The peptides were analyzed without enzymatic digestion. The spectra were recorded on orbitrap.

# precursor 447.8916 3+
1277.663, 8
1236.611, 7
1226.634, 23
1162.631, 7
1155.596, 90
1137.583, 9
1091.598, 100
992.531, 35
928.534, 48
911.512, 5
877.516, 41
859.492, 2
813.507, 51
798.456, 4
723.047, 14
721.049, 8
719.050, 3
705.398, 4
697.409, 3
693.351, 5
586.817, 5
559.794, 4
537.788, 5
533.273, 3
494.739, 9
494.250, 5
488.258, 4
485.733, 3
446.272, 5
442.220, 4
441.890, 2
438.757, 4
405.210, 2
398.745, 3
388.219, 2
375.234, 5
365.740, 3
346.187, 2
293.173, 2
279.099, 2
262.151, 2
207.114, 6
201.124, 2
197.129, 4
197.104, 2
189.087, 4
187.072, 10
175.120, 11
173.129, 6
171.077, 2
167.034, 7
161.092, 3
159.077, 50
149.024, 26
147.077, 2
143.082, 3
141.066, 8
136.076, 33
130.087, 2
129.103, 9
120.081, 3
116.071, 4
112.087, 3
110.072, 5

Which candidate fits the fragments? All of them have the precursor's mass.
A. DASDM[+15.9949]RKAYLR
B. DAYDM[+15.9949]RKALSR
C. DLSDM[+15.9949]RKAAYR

B, sequence DAYDM[+15.9949]RKALSR.

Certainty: 0.99
Peak annotations:
112.087: imm(R-NH3)
136.076: imm(Y)
159.077: a2
173.129: internal LS-CO
175.120: y1
187.072: b2
201.124: internal LS
262.151: y2
279.099: internal YD
365.740: y6++
375.234: y3
441.890: prec-H2O+++
442.220: prec-NH3+++
446.272: y4
488.258: y8-NH3++
813.507: y7-CH4SO
859.492: y7-H2O
928.534: y8-CH4SO
992.531: y8
1091.598: y9-CH4SO
1137.583: y9-H2O
1155.596: y9
1162.631: y10-CH4SO
1226.634: y10